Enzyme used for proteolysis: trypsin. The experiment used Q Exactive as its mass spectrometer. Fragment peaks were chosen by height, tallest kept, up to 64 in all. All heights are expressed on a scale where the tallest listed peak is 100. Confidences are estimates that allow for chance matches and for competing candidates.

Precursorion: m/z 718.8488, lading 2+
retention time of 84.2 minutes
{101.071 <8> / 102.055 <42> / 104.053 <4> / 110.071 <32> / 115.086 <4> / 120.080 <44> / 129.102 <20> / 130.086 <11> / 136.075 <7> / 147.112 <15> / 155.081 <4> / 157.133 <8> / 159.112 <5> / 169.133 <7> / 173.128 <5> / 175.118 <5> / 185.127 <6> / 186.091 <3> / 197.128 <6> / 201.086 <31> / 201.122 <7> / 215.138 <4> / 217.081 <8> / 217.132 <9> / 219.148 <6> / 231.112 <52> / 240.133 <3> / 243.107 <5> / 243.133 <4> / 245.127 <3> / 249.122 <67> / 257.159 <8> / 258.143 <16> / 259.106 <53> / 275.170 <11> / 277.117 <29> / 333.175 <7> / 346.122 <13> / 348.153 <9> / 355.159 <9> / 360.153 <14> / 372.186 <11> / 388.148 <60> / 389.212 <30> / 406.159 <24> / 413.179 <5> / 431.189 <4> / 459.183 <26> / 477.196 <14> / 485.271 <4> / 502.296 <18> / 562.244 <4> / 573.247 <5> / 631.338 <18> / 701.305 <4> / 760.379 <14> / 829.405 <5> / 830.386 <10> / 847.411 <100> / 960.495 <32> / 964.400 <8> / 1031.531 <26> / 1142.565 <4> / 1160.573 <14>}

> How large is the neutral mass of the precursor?
1435.683 Da; that is (m/z − 1.00728) times 2.

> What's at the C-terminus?
K, lysine.

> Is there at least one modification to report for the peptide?
Nope.

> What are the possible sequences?
EFEAISEELNQK 99%

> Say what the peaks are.
147.112: y1; 275.170: y2; 389.212: y3; 502.296: y4; 631.338: y5; 760.379: y6; 847.411: y7; 960.495: y8; 1031.531: y9; 1160.573: y10; 277.117: b2; 406.159: b3; 477.196: b4; 129.102: y1-H2O; 130.086: y1-NH3; 257.159: y2-H2O; 258.143: y2-NH3; 372.186: y3-NH3; 485.271: y4-NH3; 829.405: y7-H2O; 830.386: y7-NH3; 1142.565: y10-H2O; 259.106: b2-H2O; 388.148: b3-H2O; 459.183: b4-H2O; 102.055: a1; 249.122: a2; 157.133: int AI-CO; 173.128: int IS-CO; 185.127: int AI; 201.086: int EA; 201.122: int IS; 215.138: int EL-CO; 217.081: int SE; 243.107: int NQ; 243.133: int EL; 346.122: int SEE; 348.153: int FEA; 101.071: Imm-Q; 120.080: Imm-F

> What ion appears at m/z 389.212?
Peak m/z 389.212 -> y3: the last 3 residues (NQK), charge 1+.

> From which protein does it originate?
Kinesin-like protein (KIF5B, A0A671WMP3), residues 513 to 524.

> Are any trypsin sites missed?
None were missed.